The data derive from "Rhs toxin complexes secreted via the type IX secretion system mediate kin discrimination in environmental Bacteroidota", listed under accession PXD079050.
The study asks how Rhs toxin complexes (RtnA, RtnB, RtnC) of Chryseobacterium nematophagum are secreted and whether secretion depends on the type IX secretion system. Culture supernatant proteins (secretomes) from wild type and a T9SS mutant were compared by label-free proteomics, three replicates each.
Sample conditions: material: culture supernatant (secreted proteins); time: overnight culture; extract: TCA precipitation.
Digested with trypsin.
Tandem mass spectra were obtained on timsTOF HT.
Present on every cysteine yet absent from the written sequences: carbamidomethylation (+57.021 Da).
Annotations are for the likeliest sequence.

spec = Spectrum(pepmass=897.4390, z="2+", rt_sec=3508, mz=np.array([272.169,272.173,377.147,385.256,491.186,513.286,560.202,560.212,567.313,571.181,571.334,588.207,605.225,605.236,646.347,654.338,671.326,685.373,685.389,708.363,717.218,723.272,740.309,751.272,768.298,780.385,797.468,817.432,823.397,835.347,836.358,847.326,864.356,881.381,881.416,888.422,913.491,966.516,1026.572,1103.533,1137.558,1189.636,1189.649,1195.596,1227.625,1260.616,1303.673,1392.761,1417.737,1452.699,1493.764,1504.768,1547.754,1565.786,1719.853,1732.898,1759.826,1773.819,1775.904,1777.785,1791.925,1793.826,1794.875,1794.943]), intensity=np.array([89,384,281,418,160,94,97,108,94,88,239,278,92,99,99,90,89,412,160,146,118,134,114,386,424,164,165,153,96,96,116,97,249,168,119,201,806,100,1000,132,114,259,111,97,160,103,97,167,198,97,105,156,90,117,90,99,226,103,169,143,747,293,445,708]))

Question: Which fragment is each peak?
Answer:
272.173 → y2+
385.256 → y3+
571.334 → y4+
685.373 → y5+
913.491 → y7+
1026.572 → y8+
1189.636 → y9+
1303.673 → y10+
1417.737 → y11+
377.147 → b3+
491.186 → b4+
605.236 → b5+
768.298 → b6+
881.381 → b7+
1547.754 → y12-NH3+
588.207 → b5-NH3+
751.272 → b6-NH3+
864.356 → b7-NH3+
888.422 → precursor-H2O++

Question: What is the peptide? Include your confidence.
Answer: NDFNNYIDLNWIPR - almost certain

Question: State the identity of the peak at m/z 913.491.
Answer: m/z 913.491 corresponds to y7+, i.e. the last 7 residues (DLNWIPR), charge 1+.

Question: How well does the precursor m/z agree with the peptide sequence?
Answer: Against the calculated m/z of 897.4339, the error is +5.7 ppm.